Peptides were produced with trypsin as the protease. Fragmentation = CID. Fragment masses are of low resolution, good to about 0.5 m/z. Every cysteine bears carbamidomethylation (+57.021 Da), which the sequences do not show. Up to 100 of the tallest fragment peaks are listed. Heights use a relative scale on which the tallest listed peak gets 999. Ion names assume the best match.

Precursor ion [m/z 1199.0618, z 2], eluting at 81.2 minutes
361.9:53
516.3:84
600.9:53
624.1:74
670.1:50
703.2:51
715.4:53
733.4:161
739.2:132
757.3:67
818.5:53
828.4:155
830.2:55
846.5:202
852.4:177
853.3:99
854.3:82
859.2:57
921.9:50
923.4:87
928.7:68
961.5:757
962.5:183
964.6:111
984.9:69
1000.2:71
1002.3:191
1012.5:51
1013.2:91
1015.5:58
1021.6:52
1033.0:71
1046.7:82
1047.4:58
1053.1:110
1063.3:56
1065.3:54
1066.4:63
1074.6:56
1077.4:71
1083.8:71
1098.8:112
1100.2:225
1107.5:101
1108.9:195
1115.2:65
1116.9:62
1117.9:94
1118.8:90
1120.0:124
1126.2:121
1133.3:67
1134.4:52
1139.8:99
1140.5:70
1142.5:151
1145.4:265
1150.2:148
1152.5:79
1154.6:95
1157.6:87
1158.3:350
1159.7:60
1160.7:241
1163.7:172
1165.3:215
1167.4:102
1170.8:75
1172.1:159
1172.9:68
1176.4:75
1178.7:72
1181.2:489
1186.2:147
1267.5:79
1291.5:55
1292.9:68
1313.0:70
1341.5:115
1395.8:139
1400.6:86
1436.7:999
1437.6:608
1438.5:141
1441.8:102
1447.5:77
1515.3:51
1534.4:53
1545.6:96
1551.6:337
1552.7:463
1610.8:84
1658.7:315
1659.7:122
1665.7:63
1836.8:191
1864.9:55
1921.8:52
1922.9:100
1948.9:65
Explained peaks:
y_7	739.2
y_8 +I	852.4
y_14	1436.7
y_15 +D	1551.6
y_18 +SIL	1864.9
b_6	733.4
b_7 +L	846.5
b_8 +D	961.5
b_14	1545.6
b_15 +I	1658.7
b_6-H2O	715.4
b_7-H2O	828.4
a_7	818.5
y_8 M+1	853.3
b_8 M+1	962.5
y_14 M+1	1437.6
b_15 M+1	1659.7
What it could be: {"VCCLSILDPGDSDIISTTTTTQ": "90%"}
Precursor error: +0.1 ppm; Share of listed intensity explained: 34%; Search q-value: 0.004; Order taken from the database: V1-L4, S5-I6, P9-I14, S16-Q22